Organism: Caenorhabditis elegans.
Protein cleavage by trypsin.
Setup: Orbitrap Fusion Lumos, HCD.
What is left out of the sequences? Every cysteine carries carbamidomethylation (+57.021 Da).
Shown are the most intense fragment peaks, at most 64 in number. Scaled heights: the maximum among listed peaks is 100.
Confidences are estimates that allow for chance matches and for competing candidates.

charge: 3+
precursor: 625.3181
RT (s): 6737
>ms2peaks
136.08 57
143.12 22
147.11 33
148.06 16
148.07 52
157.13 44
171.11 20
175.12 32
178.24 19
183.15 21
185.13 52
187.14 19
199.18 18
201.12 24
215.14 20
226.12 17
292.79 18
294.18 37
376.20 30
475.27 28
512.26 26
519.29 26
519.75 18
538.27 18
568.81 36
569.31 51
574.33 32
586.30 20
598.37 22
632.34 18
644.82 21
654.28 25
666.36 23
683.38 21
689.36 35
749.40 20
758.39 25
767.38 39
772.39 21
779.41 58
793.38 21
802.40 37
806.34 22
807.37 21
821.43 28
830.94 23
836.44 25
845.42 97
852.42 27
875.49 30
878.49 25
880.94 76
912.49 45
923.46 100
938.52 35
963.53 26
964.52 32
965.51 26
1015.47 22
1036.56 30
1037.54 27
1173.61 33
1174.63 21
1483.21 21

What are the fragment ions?
ion	m/z
y1+ +R	175.12
y3+ +SN	376.20
y4+ +V	475.27
y5+ +V	574.33
y6+ +D	689.36
y7+ +Y	852.42
y8+ +A	923.46
y9+ +L	1036.56
y10+ +H	1173.61
y11++ +D	644.82
y13++ +NL	758.39
y15++ +SS	845.42
y16++ +A	880.94
b2+ +IA	185.13
y14-NH3++	793.38
a2+	157.13
Y immonium	136.08

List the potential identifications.
IASSNLDHLAYDVVSNR
Confidence: confident, 99%

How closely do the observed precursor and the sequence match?
Using the theoretical m/z of 625.3183, one obtains an error of -0.3 ppm.